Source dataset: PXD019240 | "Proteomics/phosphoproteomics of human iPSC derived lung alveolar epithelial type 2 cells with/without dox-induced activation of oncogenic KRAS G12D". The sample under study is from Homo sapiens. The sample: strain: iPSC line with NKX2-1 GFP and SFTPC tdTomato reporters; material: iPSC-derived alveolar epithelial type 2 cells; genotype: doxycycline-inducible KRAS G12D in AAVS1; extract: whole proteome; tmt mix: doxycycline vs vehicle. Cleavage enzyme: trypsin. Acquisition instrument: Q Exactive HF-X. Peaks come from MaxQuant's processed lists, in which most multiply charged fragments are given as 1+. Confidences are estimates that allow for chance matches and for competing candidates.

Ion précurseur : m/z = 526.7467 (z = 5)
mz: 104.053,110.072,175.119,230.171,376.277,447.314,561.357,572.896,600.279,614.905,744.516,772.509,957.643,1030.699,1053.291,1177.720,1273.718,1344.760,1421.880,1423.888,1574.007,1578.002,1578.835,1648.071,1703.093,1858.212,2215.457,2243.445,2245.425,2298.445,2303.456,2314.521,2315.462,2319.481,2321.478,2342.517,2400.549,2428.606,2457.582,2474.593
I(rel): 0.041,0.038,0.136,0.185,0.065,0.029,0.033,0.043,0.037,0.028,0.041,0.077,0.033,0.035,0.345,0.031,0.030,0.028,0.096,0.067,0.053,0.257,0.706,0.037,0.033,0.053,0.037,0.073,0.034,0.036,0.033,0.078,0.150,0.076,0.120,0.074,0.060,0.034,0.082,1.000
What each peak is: y1 175.119; y7 957.643; y11 1648.071; y13 1858.212; y14 2215.457; b3 772.509; b8 1574.007; b13 2243.445; b14 2342.517; a14 2314.521; cleaved tag 230.171
Candidates:
#1 [+229.1629]-NAK[+229.1629]PLSFK[+229.1629]VGVGK[+229.1629]VIR, probability 90%
PTMs: a TMT 6/10/11-plex tag on the N-terminus, a TMT 6/10/11-plex tag on K3, a TMT 6/10/11-plex tag on K8 and a TMT 6/10/11-plex tag on K13
Theoretical neutral mass: 2628.6978 Da
Explained intensity: 19%
Bond coverage: 8 of 15
Protein: Peptidyl-prolyl cis-trans isomerase FKBP3 (FKBP3, Q00688)
Organism: Homo sapiens
Order not shown by the fragments: N1-A2, P4-L5, S6-K8, G10-K13